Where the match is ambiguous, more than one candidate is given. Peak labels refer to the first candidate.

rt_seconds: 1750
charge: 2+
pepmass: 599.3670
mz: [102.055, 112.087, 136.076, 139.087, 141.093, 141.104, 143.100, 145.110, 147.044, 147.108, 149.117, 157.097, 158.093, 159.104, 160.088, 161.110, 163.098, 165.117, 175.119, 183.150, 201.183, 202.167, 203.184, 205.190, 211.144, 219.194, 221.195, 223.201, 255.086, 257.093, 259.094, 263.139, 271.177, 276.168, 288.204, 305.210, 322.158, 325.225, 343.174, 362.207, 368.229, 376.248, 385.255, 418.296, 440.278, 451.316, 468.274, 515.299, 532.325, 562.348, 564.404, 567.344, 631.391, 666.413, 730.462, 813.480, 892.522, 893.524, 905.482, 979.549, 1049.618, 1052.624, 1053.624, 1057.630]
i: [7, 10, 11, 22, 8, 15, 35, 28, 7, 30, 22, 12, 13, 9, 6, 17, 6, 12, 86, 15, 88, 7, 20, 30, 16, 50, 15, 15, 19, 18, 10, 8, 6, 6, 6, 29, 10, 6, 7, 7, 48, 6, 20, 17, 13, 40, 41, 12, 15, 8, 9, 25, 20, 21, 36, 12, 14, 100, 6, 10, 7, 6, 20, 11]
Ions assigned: 112.087: Imm-R-NH3, 136.076: Imm-Y, 158.093: y1-NH3, 175.119: y1, 271.177: y2-NH3, 288.204: y2, 305.210: intact tag, 368.229: y3-NH3, 385.255: y3, 440.278: a1, 468.274: b1, 515.299: y4-NH3, 532.325: y4, 567.344: b2, 631.391: y5, 666.413: b3, 730.462: y6, 813.480: b4, 892.522: b5-H2O
Call: [+304.2054]-YVVFPLR
P(correct): 99%
Elemental formula: C52[13C]7H92N13[15N]O12 | Mass error: -2.5 ppm | Matched intensity: 35% | Protein match: Tyrosine--tRNA ligase (A0A3Q1FK66) | Location: 266-272 | Species: Acanthochromis polyacanthus

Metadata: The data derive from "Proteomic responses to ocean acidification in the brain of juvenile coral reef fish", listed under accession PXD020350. Source organism: Acanthochromis polyacanthus. Experimental condition: material: whole brain; time: juvenile, 5 weeks old; extract: protein, tryptic peptides, SCX fractionated; mixed channels: control and elevated CO2 (short-term, long-term, inter-generational) for sensitive and tolerant parental phenotypes. Digestion: trypsin. Data were collected on Q Exactive HF.